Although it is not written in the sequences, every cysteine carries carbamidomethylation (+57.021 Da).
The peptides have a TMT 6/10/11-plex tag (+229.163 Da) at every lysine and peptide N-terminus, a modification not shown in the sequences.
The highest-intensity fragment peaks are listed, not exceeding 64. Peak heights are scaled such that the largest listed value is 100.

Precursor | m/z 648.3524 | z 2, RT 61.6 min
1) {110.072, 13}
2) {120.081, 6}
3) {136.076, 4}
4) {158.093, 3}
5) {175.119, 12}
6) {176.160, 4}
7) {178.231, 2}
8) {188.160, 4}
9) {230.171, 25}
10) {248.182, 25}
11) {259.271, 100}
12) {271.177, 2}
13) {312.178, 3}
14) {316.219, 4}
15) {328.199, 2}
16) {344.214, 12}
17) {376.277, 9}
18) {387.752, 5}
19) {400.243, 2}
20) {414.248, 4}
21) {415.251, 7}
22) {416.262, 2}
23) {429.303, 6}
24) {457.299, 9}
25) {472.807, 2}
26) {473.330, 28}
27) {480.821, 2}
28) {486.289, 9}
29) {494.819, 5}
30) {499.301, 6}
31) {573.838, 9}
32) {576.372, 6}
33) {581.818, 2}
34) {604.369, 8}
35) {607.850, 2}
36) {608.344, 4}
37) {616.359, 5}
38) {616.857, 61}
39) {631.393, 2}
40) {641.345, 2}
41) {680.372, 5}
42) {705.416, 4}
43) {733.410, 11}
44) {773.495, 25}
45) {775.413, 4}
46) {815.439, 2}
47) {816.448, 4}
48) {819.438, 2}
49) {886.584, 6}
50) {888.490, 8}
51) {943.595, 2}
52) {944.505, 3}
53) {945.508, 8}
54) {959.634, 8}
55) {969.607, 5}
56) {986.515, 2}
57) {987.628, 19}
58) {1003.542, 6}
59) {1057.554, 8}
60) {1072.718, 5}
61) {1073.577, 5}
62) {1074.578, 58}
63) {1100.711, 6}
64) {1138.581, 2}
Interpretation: NLFEM(+15.99)AGLR
ID confidence: highly likely, 90%
Runners-up: nothing close
Modifications: oxidation on M5
Elemental formula: C54[13C]4H95N14[15N]O16S
Backbone bonds with an ion: 6 of 8
Measured neutral mass: 1294.690 Da
Annotation:
175.119  y1
416.262  y4
344.214  b1
457.299  b2
604.369  b3
733.410  b4
158.093  y1-NH3
271.177  y2-NH3
328.199  y3-NH3
499.301  y5-CH4SO
775.413  y7-CH4SO
888.490  y8-CH4SO
816.448  b5-CH4SO
944.505  b7-CH4SO
316.219  a1
429.303  a2
576.372  a3
705.416  a4
616.359  parent-CH4SO^2
120.081  immonium F
230.171  intact tag

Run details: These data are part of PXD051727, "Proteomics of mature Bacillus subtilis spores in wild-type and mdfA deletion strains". The sample comes from Bacillus subtilis PY79. Protease for the digest: trypsin. Spectra from Orbitrap Fusion.